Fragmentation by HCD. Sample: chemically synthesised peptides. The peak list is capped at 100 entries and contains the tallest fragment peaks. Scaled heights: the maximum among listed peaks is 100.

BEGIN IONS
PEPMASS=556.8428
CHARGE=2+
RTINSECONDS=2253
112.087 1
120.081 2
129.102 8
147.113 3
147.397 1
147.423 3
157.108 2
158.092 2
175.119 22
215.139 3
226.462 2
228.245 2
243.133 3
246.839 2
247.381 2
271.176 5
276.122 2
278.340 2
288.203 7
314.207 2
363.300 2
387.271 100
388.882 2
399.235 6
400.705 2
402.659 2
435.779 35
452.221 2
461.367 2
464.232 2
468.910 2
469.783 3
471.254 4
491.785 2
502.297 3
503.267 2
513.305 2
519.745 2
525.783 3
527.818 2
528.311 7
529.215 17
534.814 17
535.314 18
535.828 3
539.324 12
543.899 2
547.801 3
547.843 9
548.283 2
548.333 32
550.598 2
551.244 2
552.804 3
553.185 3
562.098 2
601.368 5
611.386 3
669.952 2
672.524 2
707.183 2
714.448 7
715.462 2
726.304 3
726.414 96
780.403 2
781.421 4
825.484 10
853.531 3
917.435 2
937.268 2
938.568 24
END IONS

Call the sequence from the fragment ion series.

The neutral mass is 1111.671 Da for the 2+ precursor at m/z 556.8428.

Stepping through the y ions from the C-terminus, beginning from water plus a proton (19.018):
y1 175.119: +156.101 = R
y2 288.203: +113.084 = L/I
y3 387.271: +99.068 = V
y4 502.297: +115.026 = D
y5 601.368: +99.071 = V
y6 714.448: +113.080 = L/I
From: last y ion; to: whole peptide (MH+); difference: 398.23 = a stretch of undetermined residues

b ladder, starting at 1.007 for a proton, read from the N-terminus:
b2 243.133: +242.126 = perhaps E + L/I, or K + N (order unknown)
b3 399.235: +156.102 = R
b5 611.386: +212.151 = perhaps L/I + V (order unknown)
b6 726.414: +115.028 = D
b7 825.484: +99.070 = V
b8 938.568: +113.084 = L/I
MH+ - H2O - last b ion: 156.10 = R

From these steps alone: [242.126]RLVDVLR. Read L as L or I.

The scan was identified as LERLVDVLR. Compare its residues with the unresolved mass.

LE weighs 242.127, for the gap of 242.126.
The peptide's calculated mass is 1111.671 Da.

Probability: 99%
Labelled peaks: 112.087: imm(R-NH3), 157.108: y1-H2O, 158.092: y1-NH3, 175.119: y1, 215.139: a2, 243.133: b2, 271.176: y2-NH3, 288.203: y2, 387.271: y3, 399.235: b3, 435.779: y7 2+, 469.783: b8 2+, 491.785: y8-NH3 2+, 502.297: y4, 547.843: precursor-H2O 2+, 548.333: precursor-NH3 2+, 601.368: y5, 611.386: b5, 714.448: y6, 726.414: b6, 825.484: b7, 853.531: y7-NH3, 938.568: b8